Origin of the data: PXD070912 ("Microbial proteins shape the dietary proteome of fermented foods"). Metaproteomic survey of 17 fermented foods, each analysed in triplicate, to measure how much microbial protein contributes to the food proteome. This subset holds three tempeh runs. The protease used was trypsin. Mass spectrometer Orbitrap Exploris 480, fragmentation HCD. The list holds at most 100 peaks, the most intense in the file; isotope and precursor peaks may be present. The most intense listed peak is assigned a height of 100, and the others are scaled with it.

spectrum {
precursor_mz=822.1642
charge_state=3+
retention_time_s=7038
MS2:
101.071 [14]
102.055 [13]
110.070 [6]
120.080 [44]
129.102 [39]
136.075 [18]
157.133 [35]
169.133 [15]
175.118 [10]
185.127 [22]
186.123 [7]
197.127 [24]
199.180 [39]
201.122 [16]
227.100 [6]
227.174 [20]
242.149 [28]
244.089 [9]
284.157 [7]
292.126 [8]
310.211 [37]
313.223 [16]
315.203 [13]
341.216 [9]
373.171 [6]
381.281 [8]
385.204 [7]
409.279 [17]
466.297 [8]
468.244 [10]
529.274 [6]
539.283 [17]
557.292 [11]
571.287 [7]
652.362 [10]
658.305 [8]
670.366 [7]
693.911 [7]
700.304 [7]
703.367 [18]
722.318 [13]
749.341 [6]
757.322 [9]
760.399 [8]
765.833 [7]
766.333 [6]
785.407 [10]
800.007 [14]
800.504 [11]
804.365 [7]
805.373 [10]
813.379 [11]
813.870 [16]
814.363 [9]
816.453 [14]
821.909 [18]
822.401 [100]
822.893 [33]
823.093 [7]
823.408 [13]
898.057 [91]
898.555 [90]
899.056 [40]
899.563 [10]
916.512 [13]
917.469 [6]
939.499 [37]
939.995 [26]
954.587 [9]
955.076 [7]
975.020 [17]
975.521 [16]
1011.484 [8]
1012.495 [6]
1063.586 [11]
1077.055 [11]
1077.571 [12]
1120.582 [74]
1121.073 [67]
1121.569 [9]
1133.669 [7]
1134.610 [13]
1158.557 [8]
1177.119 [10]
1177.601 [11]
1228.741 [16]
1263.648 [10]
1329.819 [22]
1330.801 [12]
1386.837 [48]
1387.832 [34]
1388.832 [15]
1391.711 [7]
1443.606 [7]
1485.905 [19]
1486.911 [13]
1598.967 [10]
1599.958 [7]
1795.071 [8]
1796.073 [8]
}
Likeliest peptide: ALGVDTIPVLVGPVTYLLLSKPAK (confident)
Modified residues: none; Theoretical neutral mass: 2463.4716 Da; Error: -0.3 ppm; Cleavages seen: 11 of 23; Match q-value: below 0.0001; Order not fixed by the main ion series: A1-L2, D5-T6, P8-V9, P13-V14, T15-K21, P22-K24
Ion assignments:
y1-H2O 129.102
immonium Y 136.075
a2 157.133
b2 185.127
y2-NH3 201.122
b3 242.149
internal IPV 310.211
a4 313.223
y3 315.203
b4 341.216
internal GVDT 373.171
internal LGVD 385.204
internal PVLV 409.279
internal PVLVG 466.297
b6-H2O 539.283
b6 557.292
b7-H2O 652.362
b7 670.366
y13++ 693.911
y15++ 800.007
y15++ M+1 800.504
y17++ 898.057
y17++ M+1 898.555
y17++ M+2 899.056
y17++ M+3 899.563
y18++ 954.587
y10 1133.669
y12 1329.819
y13 1386.837
y13 M+1 1387.832
y13 M+2 1388.832
y14 1485.905
y14 M+1 1486.911
y15 1598.967
y15 M+1 1599.958
y17 1795.071
y17 M+1 1796.073